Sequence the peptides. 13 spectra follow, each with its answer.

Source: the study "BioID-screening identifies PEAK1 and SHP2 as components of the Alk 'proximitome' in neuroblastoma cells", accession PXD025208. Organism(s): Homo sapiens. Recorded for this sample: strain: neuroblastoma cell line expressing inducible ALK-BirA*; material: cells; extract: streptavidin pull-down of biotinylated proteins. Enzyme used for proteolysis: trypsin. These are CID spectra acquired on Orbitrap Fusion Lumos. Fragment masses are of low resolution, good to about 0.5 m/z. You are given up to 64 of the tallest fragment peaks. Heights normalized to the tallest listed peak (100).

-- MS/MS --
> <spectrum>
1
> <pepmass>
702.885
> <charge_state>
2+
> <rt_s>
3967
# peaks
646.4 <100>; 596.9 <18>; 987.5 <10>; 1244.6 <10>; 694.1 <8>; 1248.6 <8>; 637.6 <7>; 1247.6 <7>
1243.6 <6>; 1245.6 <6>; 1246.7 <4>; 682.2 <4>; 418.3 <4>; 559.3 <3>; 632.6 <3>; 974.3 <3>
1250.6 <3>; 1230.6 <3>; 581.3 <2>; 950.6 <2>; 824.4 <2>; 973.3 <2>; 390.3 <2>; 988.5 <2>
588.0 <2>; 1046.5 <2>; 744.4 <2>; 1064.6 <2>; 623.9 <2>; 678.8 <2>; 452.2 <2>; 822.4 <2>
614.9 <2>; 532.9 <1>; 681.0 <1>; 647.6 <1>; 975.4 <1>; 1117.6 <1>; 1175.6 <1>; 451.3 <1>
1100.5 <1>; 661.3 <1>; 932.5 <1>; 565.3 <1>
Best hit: (tmtpro)-IYYGMNALR
Confidence: 0.90
Other candidates: none
Elemental formula: C58[13C]7H102N14[15N]2O16S
Calculated mass: 1403.7556 Da
Protein match: Transcription termination factor 1 (TTF1, Q15361)
Residues: 755-763
Fragment assignments: 390.3 a1; 418.3 b1; 581.3 b2; 824.4 y7; 987.5 y8; 988.5 y8 M+1; 1046.5 b6; 1117.6 b7; 1230.6 b8

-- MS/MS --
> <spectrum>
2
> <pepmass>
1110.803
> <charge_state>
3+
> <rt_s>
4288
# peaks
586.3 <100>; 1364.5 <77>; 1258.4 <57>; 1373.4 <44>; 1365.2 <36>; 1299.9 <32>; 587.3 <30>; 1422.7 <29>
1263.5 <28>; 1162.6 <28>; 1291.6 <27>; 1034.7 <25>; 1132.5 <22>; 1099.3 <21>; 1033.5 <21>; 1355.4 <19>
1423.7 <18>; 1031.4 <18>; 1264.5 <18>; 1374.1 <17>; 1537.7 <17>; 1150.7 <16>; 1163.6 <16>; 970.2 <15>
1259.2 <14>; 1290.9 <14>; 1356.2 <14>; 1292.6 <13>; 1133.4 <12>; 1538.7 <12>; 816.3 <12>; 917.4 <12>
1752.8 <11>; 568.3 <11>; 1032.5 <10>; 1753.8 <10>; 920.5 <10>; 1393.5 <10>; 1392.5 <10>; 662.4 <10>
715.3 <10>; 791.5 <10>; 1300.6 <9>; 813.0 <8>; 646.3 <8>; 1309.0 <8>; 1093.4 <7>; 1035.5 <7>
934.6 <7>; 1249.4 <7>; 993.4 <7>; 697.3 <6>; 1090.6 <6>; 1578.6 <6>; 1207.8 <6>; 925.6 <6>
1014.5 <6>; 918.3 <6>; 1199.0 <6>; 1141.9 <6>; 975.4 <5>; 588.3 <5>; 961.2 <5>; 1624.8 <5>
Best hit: (tmtpro)-GNSVEELEEMDSQDAEMTNTTEPMDHS
Confidence: 0.99
Other candidates: none
Elemental formula: C126[13C]7H209N33[15N]2O58S3
Calculated mass: 3329.3818 Da
Protein match: Deubiquitinating protein VCPIP1 (VCPIP1, Q96JH7)
Residues: 1196-1222
Fragment assignments: 568.3 y5-H2O; 586.3 y5; 587.3 y5 M+1; 646.3 b9(2+); 662.4 b4; 697.3 y6-H2O; 715.3 y6; 791.5 b5; 813.0 b12(2+); 816.3 y7; 917.4 y8; 918.3 y8 M+1; 920.5 b6; 925.6 b14-H2O(2+); 934.6 b14(2+); 970.2 b15(2+); 1014.5 y9-NH3; 1031.4 y9; 1032.5 y9 M+1; 1033.5 b7; 1034.7 b16(2+); 1132.5 y10; 1133.4 y10 M+1; 1150.7 b18(2+); 1162.6 b8; 1163.6 b8 M+1; 1207.8 b19(2+); 1258.4 b20(2+); 1263.5 y11; 1264.5 y11 M+1; 1291.6 b9; 1292.6 b9 M+1; 1299.9 b21-H2O(2+); 1364.5 b22-H2O(2+); 1373.4 b22(2+); 1392.5 y12; 1393.5 y12 M+1; 1422.7 b10; 1423.7 b10 M+1; 1537.7 b11; 1538.7 b11 M+1; 1578.6 y14; 1624.8 b12; 1752.8 b13; 1753.8 b13 M+1

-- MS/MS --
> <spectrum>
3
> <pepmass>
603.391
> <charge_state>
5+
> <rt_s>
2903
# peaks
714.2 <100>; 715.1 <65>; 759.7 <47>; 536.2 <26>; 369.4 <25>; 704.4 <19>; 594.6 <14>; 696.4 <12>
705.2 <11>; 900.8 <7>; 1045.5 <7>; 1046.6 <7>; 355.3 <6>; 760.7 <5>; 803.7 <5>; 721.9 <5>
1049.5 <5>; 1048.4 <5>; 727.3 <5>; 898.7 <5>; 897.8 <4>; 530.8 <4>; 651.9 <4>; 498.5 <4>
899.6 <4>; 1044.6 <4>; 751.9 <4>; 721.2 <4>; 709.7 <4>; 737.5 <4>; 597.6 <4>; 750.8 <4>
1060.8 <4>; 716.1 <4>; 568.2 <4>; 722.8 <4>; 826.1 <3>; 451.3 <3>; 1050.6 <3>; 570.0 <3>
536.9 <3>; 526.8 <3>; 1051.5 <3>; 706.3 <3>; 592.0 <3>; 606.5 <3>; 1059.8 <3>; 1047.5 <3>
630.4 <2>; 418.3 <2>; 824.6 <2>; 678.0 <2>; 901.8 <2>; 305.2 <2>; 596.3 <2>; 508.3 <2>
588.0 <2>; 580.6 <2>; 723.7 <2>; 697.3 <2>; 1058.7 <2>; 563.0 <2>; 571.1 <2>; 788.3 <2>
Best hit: (tmtpro)-K(tmtpro)PPEK(tmtpro)LPVSSK(tmtpro)PGK(tmtpro)
Confidence: 0.99
Other candidates: none
Elemental formula: C108[13C]35H243N23[15N]10O34
Calculated mass: 3011.9178 Da
Protein match: Replication factor C subunit 1 (RFC1, P35251)
Residues: 84-97
Fragment assignments: 369.4 b1(2+); 451.3 y1; 508.3 y2; 704.4 y8(2+); 737.5 b1; 759.7 y13(3+); 1060.8 b4

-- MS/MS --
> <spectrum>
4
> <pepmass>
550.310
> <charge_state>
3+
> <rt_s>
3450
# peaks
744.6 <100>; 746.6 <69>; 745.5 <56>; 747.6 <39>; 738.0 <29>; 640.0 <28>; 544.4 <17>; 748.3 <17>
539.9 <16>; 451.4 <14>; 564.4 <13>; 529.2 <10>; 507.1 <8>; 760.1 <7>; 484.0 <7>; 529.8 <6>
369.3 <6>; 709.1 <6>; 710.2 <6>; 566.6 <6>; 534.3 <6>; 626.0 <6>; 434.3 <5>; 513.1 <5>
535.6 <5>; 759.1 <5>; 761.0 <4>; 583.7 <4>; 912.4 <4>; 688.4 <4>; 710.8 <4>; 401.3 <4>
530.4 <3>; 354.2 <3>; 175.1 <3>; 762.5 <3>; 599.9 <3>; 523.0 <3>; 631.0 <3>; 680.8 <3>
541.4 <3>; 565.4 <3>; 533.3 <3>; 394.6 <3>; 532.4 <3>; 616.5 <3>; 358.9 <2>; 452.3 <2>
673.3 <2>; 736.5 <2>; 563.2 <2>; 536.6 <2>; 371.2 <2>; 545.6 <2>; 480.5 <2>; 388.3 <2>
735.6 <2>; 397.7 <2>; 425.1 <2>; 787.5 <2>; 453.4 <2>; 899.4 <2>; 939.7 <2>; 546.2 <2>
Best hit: (tmtpro)-K(tmtpro)GTC(mmts)SFPVR
Confidence: 0.98
Other candidates: none
Elemental formula: C60[13C]14H123N15[15N]4O18S2
Calculated mass: 1647.9086 Da
Protein match: Numb-like protein (NUMBL, Q9Y6R0)
Residues: 75-83
Fragment assignments: 175.1 y1; 371.2 y3; 544.4 p-H2O(3+); 640.0 b6(2+); 688.4 b7(2+); 738.0 b8(2+); 912.4 y8

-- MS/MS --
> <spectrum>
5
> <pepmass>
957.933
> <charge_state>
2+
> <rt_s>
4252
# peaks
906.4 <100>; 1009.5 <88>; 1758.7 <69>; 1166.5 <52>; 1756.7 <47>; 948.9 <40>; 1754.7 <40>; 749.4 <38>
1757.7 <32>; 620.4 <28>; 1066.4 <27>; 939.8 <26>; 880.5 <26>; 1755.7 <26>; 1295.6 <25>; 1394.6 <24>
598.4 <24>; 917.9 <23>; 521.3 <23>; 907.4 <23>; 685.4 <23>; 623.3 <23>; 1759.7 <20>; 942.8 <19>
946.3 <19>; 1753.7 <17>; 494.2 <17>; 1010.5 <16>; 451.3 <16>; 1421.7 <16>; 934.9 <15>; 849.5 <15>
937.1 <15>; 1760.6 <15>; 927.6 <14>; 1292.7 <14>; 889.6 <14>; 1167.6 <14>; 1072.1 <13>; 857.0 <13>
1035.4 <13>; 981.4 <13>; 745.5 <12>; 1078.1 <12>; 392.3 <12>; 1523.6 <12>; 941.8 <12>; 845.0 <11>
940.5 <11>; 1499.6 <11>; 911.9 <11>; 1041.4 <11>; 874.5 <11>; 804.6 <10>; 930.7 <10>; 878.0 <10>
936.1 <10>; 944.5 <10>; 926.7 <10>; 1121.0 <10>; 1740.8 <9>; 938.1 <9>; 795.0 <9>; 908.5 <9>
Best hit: (tmtpro)-SEVEMEGPEEC(mmts)LGR
Confidence: 0.99
Other candidates: none
Elemental formula: C71[13C]7H128N18[15N]2O29S3
Calculated mass: 1913.8494 Da
Protein match: Bromodomain adjacent to zinc finger domain protein 2A (BAZ2A, Q9UIF9)
Residues: 1027-1040
Fragment assignments: 392.3 b1; 494.2 y4; 521.3 b2; 620.4 b3; 623.3 y5; 749.4 b4; 849.5 y7; 880.5 b5; 906.4 y8; 907.4 y8 M+1; 948.9 p-H2O(2+); 1009.5 b6; 1010.5 b6 M+1; 1035.4 y9; 1066.4 b7; 1166.5 y10; 1167.6 y10 M+1; 1292.7 b9; 1295.6 y11; 1394.6 y12; 1421.7 b10; 1523.6 y13; 1740.8 b13

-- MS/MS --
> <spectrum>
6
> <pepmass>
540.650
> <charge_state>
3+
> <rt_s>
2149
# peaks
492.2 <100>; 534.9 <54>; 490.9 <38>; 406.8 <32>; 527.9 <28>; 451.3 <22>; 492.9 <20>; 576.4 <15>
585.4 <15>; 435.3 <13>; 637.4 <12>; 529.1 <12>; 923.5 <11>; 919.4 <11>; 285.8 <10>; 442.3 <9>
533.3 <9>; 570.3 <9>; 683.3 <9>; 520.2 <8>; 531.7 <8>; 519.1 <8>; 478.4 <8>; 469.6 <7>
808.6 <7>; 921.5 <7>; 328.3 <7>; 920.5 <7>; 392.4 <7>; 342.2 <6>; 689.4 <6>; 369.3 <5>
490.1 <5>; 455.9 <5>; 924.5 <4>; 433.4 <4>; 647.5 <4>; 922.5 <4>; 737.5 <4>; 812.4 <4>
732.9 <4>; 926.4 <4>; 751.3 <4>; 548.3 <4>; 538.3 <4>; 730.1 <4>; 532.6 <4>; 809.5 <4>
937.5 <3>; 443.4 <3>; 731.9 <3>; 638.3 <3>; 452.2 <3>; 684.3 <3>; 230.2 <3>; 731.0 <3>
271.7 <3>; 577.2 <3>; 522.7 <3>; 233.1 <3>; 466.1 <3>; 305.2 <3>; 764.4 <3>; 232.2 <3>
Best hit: (tmtpro)-HQIEGNVSK(tmtpro)
Confidence: 0.99
Other candidates: none
Elemental formula: C58[13C]14H120N16[15N]4O21
Calculated mass: 1618.9288 Da
Protein match: Golgin subfamily B member 1 (GOLGB1, Q14789)
Residues: 1761-1769
Fragment assignments: 285.8 b2(2+); 406.8 b4(2+); 435.3 b5(2+); 442.3 b1; 443.4 b1 M+1; 451.3 y1; 452.2 y1 M+1; 492.2 b6(2+); 534.9 p-H2O(3+); 538.3 y2; 570.3 b2; 576.4 b8-H2O(2+); 585.4 b8(2+); 637.4 y3; 638.3 y3 M+1; 683.3 b3; 684.3 b3 M+1; 751.3 y4; 808.6 y5; 809.5 y5 M+1; 812.4 b4; 937.5 y6

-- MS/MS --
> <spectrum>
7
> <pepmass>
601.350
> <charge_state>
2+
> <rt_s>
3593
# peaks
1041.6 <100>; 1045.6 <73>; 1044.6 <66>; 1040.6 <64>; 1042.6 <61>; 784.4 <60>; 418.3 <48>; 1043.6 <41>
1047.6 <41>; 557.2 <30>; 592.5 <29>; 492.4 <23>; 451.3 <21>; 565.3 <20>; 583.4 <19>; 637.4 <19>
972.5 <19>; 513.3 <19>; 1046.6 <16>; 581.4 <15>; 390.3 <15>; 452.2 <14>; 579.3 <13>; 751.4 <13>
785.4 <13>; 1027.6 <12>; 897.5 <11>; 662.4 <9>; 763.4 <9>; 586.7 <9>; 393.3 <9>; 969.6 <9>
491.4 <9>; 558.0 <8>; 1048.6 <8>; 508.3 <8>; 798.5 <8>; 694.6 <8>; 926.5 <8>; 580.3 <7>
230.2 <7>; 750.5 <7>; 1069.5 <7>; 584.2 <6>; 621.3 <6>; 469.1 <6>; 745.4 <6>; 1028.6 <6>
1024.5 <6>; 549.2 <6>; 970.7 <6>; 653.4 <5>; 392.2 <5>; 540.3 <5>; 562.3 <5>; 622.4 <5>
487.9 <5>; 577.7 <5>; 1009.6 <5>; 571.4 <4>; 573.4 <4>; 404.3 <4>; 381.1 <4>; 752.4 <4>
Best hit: (tmtpro)-LMITYTR
Confidence: 0.90
Other candidates: none
Elemental formula: C48[13C]7H93N11[15N]2O14S
Calculated mass: 1200.6861 Da
Protein match: Roundabout homolog 1 (ROBO1, Q9Y6N7)
Residues: 225-231
Fragment assignments: 390.3 a1; 418.3 b1; 540.3 y4; 549.2 b2; 592.5 p-H2O(2+); 653.4 y5; 662.4 b3; 745.4 b4-H2O; 763.4 b4; 784.4 y6; 785.4 y6 M+1; 926.5 b5; 1009.6 b6-H2O; 1027.6 b6; 1028.6 b6 M+1

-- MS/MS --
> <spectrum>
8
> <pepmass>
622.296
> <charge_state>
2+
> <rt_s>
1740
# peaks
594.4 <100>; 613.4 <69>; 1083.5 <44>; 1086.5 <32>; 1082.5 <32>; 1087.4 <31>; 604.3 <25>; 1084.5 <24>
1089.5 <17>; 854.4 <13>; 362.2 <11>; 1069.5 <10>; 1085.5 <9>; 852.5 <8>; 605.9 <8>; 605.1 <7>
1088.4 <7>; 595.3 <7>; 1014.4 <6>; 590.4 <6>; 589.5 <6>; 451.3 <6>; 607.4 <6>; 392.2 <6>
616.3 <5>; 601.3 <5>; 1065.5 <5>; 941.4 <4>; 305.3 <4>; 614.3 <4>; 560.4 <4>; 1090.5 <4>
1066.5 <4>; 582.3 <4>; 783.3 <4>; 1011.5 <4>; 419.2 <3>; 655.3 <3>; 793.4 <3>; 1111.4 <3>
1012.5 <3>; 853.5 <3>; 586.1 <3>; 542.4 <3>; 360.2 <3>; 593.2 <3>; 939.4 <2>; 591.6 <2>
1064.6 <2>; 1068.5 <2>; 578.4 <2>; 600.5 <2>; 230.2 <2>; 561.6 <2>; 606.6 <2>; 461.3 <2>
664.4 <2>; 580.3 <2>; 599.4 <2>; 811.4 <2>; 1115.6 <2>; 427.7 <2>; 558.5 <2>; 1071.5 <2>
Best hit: (tmtpro)-SC(mmts)NQASQR
Confidence: 0.99
Other candidates: none
Elemental formula: C41[13C]7H83N15[15N]2O17S2
Calculated mass: 1242.5770 Da
Protein match: Transmembrane protein 131 (TMEM131, Q92545)
Residues: 1746-1753
Fragment assignments: 392.2 b1; 461.3 y4; 613.4 p-H2O(2+); 655.3 b3; 783.3 b4; 854.4 b5; 941.4 b6; 1069.5 b7

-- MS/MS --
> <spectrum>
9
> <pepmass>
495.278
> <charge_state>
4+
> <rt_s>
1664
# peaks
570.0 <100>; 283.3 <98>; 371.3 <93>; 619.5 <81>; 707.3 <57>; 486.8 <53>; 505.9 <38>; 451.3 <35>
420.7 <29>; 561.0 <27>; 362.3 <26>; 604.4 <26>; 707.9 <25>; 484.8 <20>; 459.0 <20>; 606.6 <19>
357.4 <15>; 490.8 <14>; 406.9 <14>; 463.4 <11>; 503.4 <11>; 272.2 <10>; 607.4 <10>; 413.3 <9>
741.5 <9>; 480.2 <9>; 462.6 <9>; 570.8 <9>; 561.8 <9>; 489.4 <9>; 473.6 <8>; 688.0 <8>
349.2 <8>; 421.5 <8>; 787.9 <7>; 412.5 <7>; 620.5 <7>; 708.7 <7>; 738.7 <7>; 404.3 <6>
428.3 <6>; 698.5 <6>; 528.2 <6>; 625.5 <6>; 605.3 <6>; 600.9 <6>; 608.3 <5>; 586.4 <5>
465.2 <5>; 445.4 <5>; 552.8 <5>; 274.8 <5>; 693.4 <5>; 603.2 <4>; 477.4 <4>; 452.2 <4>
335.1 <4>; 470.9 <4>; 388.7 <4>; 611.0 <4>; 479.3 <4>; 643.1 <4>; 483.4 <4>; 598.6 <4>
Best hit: (tmtpro)-VVTHVQSGTAEHRPR
Confidence: 0.99
Other candidates: none
Elemental formula: C78[13C]7H141N27[15N]2O25
Calculated mass: 1977.0829 Da
Protein match: Protein TANC1 (TANC1, Q9C0D5)
Residues: 1705-1719
Fragment assignments: 272.2 y2; 283.3 y4(2+); 371.3 b4(2+); 404.3 b1; 420.7 b5(2+); 428.3 y3; 462.6 y8(2+); 484.8 b6(2+); 490.8 p-H2O(4+); 503.4 b2; 505.9 y9(2+); 570.0 y10(2+); 586.4 b3-H2O; 604.4 b3; 605.3 b3 M+1; 619.5 y11(2+); 688.0 y12(2+); 707.3 b11(2+); 741.5 b4; 787.9 y14(2+)

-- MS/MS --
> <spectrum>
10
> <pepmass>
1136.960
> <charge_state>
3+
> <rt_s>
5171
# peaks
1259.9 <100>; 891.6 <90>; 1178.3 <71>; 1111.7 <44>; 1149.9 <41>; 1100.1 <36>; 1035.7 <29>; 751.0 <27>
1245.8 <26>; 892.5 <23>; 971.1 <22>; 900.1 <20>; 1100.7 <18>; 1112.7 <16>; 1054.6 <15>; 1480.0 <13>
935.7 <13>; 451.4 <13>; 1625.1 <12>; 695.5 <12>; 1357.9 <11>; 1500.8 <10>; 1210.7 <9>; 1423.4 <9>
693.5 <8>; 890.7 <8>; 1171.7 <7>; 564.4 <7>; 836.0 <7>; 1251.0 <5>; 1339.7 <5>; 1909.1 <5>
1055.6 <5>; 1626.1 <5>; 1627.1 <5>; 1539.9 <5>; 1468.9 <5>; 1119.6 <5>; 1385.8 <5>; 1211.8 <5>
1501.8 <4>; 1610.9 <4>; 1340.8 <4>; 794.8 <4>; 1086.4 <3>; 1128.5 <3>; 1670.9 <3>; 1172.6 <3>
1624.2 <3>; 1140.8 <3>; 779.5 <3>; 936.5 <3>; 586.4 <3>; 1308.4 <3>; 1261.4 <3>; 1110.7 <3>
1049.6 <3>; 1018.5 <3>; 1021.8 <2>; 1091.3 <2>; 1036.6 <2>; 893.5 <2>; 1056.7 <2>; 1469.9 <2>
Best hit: (tmtpro)-GYVK(tmtpro)DVDDGLQAAEEVGYPVMIK(tmtpro)
Confidence: 0.99
Other candidates: none
Elemental formula: C135[13C]21H249N29[15N]6O46S
Calculated mass: 3407.8468 Da
Protein match: Acetyl-CoA carboxylase 1 (ACACA, Q13085)
Residues: 289-311
Fragment assignments: 451.4 y1; 564.4 y2; 586.4 b5(2+); 693.5 b7(2+); 695.5 y3; 751.0 b8(2+); 779.5 b9(2+); 836.0 b10(2+); 891.6 y5; 892.5 y5 M+1; 900.1 b11(2+); 935.7 b12(2+); 971.1 b13(2+); 1035.7 b14(2+); 1054.6 y6; 1055.6 y6 M+1; 1091.3 b15-H2O(2+); 1100.1 b15(2+); 1110.7 y18-H2O(2+); 1111.7 y7; 1112.7 y7 M+1; 1119.6 y18(2+); 1149.9 b16(2+); 1171.7 b5; 1172.6 b5 M+1; 1178.3 b17(2+); 1210.7 y8; 1211.8 y8 M+1; 1259.9 b18(2+); 1308.4 b19(2+); 1339.7 y9; 1340.8 y9 M+1; 1357.9 b20(2+); 1385.8 b7; 1423.4 b21(2+); 1468.9 y10; 1469.9 y10 M+1; 1480.0 b22(2+); 1500.8 b8; 1501.8 b8 M+1; 1610.9 y12; 1670.9 b10; 1909.1 y15

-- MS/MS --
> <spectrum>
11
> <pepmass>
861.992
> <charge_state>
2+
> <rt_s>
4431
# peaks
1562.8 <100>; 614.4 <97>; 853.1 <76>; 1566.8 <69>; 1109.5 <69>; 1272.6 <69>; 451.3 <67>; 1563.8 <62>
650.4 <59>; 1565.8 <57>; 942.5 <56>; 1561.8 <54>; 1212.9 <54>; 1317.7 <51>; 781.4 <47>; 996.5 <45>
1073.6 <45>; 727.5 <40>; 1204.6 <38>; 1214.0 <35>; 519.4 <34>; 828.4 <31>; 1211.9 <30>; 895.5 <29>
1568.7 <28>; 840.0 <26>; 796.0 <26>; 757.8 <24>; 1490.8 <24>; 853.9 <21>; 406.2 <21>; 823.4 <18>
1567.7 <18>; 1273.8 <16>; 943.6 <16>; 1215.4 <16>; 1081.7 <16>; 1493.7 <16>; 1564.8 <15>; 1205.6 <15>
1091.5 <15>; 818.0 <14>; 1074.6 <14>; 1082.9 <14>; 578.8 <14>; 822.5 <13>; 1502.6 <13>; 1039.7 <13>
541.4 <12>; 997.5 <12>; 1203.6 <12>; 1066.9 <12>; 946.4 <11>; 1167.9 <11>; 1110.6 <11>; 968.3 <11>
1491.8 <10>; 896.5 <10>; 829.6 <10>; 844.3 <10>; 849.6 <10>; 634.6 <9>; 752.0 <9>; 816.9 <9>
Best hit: (tmtpro)-TLMMNTLYK(tmtpro)
Confidence: 0.99
Other candidates: none
Elemental formula: C65[13C]14H133N13[15N]4O20S2
Calculated mass: 1721.9705 Da
Protein match: Inner nuclear membrane protein Man1 (LEMD3, Q9Y2U8)
Residues: 525-533
Fragment assignments: 406.2 b1; 451.3 y1; 519.4 b2; 614.4 y2; 650.4 b3; 727.5 y3; 781.4 b4; 828.4 y4; 829.6 y4 M+1; 853.1 p-H2O(2+); 895.5 b5; 896.5 b5 M+1; 942.5 y5; 943.6 y5 M+1; 996.5 b6; 997.5 b6 M+1; 1073.6 y6; 1074.6 y6 M+1; 1091.5 b7-H2O; 1109.5 b7; 1110.6 b7 M+1; 1204.6 y7; 1205.6 y7 M+1; 1272.6 b8; 1273.8 b8 M+1; 1317.7 y8

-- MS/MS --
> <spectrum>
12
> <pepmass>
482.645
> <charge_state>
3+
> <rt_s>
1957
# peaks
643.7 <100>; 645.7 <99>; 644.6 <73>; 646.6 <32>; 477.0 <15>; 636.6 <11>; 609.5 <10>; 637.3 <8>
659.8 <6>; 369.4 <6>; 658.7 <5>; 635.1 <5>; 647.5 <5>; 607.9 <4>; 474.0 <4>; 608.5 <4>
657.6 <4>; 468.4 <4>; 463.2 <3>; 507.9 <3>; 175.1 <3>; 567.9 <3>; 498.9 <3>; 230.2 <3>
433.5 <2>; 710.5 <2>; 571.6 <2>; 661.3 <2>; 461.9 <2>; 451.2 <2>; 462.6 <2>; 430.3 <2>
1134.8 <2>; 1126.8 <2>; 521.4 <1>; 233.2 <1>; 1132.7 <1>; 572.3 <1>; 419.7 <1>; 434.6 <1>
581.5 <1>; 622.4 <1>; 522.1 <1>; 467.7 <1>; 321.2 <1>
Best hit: (tmtpro)-K(tmtpro)QGLVHR
Confidence: 0.90
Other candidates: none
Elemental formula: C52[13C]14H114N16[15N]4O15
Calculated mass: 1444.9124 Da
Protein match: Zinc finger CCHC domain-containing protein 17 (ZCCHC17, Q9NP64)
Residues: 40-46
Fragment assignments: 175.1 y1; 369.4 b1(2+); 433.5 b2(2+); 477.0 p-H2O(3+); 567.9 b5(2+); 636.6 b6(2+); 1134.8 b5

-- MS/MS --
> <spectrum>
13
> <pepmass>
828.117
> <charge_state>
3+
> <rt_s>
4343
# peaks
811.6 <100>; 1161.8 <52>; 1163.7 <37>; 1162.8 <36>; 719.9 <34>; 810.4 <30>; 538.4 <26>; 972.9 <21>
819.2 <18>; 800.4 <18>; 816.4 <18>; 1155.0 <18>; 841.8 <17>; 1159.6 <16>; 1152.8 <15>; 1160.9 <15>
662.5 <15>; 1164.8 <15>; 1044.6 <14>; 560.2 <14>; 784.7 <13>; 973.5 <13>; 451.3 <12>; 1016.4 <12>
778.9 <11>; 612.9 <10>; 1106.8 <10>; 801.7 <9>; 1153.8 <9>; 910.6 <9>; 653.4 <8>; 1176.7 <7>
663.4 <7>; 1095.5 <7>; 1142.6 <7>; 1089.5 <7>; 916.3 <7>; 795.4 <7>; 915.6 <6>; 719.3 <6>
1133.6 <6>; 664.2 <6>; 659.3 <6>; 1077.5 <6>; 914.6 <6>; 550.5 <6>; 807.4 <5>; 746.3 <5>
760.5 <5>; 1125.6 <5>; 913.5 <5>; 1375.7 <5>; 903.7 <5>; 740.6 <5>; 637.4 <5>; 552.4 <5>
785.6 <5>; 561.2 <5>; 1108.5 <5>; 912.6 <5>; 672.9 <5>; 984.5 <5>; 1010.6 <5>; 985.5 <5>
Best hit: (tmtpro)-NMIK(tmtpro)EVDEDFDSK(tmtpro)
Confidence: 0.99
Other candidates: none
Elemental formula: C90[13C]21H179N19[15N]6O35S
Calculated mass: 2481.3243 Da
Protein match: EF-hand domain-containing protein D2 (EFHD2, Q96C19)
Residues: 135-147
Fragment assignments: 451.3 y1; 538.4 y2; 612.9 b5(2+); 653.4 y3; 662.5 b6(2+); 719.9 b7(2+); 784.7 b8(2+); 800.4 y4; 841.8 b9(2+); 910.6 y10(2+); 972.9 b11(2+); 1016.4 b12(2+); 1044.6 y6; 1142.6 y7-NH3; 1159.6 y7